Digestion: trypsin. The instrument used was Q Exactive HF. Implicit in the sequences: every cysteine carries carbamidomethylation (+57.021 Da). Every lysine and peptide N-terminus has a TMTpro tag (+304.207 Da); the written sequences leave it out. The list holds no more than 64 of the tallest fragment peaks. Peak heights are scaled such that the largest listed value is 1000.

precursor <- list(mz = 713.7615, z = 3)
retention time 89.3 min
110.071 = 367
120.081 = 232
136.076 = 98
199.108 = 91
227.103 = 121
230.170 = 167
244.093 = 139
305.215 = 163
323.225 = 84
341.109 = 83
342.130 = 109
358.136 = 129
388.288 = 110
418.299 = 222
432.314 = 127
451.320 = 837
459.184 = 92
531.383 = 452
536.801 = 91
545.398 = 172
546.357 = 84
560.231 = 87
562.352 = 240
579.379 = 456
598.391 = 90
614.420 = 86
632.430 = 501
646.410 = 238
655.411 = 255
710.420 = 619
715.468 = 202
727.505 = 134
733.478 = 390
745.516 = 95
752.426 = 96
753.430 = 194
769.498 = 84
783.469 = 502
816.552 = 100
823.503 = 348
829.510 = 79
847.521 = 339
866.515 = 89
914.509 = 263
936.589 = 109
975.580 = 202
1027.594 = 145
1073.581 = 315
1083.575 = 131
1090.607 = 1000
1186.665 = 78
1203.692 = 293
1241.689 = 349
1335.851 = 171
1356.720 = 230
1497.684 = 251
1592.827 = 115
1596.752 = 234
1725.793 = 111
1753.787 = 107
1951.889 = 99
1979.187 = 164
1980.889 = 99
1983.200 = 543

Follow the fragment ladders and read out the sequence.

The 3+ precursor at m/z 713.7615 corresponds to a neutral mass of 2138.263 Da.

y ladder, starting at 19.018 for water plus a proton, read from the C-terminus:
y1 451.320: +432.302 = K(+304.21)
y2 579.379: +128.059 = Q
y3 710.420: +131.041 = M
y4 823.503: +113.083 = L/I
y5 936.589: +113.086 = L/I
Final y -> MH+: 1202.68 = a gap that this step does not resolve

b ions: N-terminus first, starting mass one proton (1.007):
b1 418.299: +417.292 = L/I with the terminal +304.21
b2 531.383: +113.084 = L/I
b3 632.430: +101.047 = T
b4 733.478: +101.048 = T
b5 847.521: +114.043 = N
b6 975.580: +128.059 = Q
b7 1090.607: +115.027 = D
b8 1203.692: +113.085 = L/I

Assigned peptide LLTTNQDLLLMQK, theoretical mass 2138.263 Da. Telling L from I takes more than these masses.

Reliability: 0.99
Explained peaks: 244.093 int. QD; 305.215 whole tag; 358.136 int. NQD; 418.299 b1; 451.320 y1; 459.184 int. TNQD; 531.383 b2; 562.352 y2-NH3; 579.379 y2; 614.420 b3-H2O; 632.430 b3; 710.420 y3; 715.468 b4-H2O; 733.478 b4; 823.503 y4; 829.510 b5-H2O; 847.521 b5; 936.589 y5; 975.580 b6; 1073.581 b7-NH3; 1090.607 b7; 1186.665 b8-NH3; 1203.692 b8